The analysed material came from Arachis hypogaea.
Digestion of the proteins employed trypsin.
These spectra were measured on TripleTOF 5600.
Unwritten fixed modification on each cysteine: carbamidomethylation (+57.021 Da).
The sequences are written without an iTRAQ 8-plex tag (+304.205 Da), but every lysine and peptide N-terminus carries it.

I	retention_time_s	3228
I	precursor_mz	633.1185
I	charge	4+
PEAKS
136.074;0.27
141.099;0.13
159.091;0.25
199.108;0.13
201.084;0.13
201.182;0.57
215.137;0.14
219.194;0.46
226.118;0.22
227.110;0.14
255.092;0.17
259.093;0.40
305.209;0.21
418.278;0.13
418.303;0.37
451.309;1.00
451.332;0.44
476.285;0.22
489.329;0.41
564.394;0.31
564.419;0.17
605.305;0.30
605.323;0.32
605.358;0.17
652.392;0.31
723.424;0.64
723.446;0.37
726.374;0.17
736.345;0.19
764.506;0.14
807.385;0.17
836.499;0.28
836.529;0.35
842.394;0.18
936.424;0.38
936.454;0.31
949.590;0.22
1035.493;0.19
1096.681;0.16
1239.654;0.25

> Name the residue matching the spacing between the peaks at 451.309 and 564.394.
The separation is 113.085, consistent with leucine or isoleucine (L/I) at residue mass 113.084.

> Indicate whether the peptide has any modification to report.
Nope.

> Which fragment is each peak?
mz,ion
451.309,y(1)
564.394,y(2)
764.506,y(4)
418.278,y(5)(2+)
418.303,b(1)
489.329,b(2)
652.392,b(3)
723.424,b(4)
836.529,b(5)
949.590,b(6)
1096.681,b(7)
136.074,imm. Y
305.209,tag ion

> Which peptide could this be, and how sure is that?
LAYAILFPEPSTSASLLK (prob. 0.99)

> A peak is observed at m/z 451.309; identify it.
The peak at m/z 451.309 belongs to y(1), i.e. the last residue (K), charge 1+.

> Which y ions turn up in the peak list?
y1, y2, y4 and y5.

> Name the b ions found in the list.
b1, b2, b3, b4, b5, b6 and b7.

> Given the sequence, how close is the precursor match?
The theoretical m/z is 633.1252, which gives an error of -10.5 ppm.